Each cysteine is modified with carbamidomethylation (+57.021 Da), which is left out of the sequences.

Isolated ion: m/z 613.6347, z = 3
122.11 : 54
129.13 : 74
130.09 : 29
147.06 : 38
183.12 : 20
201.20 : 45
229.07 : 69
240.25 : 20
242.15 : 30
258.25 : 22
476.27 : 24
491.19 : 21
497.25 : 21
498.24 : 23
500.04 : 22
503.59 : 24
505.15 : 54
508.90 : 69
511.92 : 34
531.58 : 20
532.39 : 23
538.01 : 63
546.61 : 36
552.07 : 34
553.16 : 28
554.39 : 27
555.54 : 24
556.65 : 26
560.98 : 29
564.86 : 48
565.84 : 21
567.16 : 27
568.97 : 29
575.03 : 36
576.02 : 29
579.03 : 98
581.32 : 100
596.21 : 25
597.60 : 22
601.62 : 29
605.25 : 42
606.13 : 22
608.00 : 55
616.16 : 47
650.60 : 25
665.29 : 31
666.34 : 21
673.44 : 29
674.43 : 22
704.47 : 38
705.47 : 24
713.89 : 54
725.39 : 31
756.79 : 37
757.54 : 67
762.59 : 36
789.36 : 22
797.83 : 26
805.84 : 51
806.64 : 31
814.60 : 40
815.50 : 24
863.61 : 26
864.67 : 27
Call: LDSPSRS(ph)PSKVEVTEK 75%; or LDSPS(ph)RSPSKVEVTEK 15%; or LDS(ph)PSRSPSKVEVTEK 5%; or LDSPSRSPS(ph)KVEVTEK 5%
Too few site-determining ions to place the modification firmly.
Neutral mass: 1837.882 Da
Ion assignments (first sequence):
122.11 : 54 "unknown"
129.13 : 74 "y1-H2O"
130.09 : 29 "unknown"
147.06 : 38 "y1"
183.12 : 20 "unknown"
201.20 : 45 "a2"
229.07 : 69 "b2"
240.25 : 20 "unknown"
242.15 : 30 "unknown"
258.25 : 22 "unknown"
476.27 : 24 "y4"
491.19 : 21 "unknown"
497.25 : 21 "unknown"
498.24 : 23 "unknown"
500.04 : 22 "unknown"
503.59 : 24 "unknown"
505.15 : 54 "unknown"
508.90 : 69 "y9^2"
511.92 : 34 "unknown"
531.58 : 20 "unknown"
532.39 : 23 "unknown"
538.01 : 63 "unknown"
546.61 : 36 "unknown"
552.07 : 34 "unknown"
553.16 : 28 "unknown"
554.39 : 27 "unknown"
555.54 : 24 "unknown"
556.65 : 26 "unknown"
560.98 : 29 "unknown"
564.86 : 48 "unknown"
565.84 : 21 "unknown"
567.16 : 27 "unknown"
568.97 : 29 "unknown"
575.03 : 36 "unknown"
576.02 : 29 "unknown"
579.03 : 98 "unknown"
581.32 : 100 "p-H3PO4^3"
596.21 : 25 "unknown"
597.60 : 22 "unknown"
601.62 : 29 "unknown"
605.25 : 42 "y5"
606.13 : 22 "y5 isotope"
608.00 : 55 "unknown"
616.16 : 47 "unknown"
650.60 : 25 "unknown"
665.29 : 31 "unknown"
666.34 : 21 "unknown"
673.44 : 29 "b12-H2O^2"
674.43 : 22 "unknown"
704.47 : 38 "y6"
705.47 : 24 "unknown"
713.89 : 54 "y12^2"
725.39 : 31 "b7-H3PO4"
756.79 : 37 "unknown"
757.54 : 67 "unknown"
762.59 : 36 "y13^2"
789.36 : 22 "unknown"
797.83 : 26 "b15-H3PO4^2"
805.84 : 51 "y14^2"
806.64 : 31 "unknown"
814.60 : 40 "unknown"
815.50 : 24 "unknown"
863.61 : 26 "y15^2"
864.67 : 27 "unknown"

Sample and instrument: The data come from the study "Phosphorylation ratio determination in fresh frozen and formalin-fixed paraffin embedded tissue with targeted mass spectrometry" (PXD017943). Sample organism: Homo sapiens. For these measurements the instrument was Orbitrap Fusion Lumos. Fragment masses are of low resolution, good to about 0.5 m/z.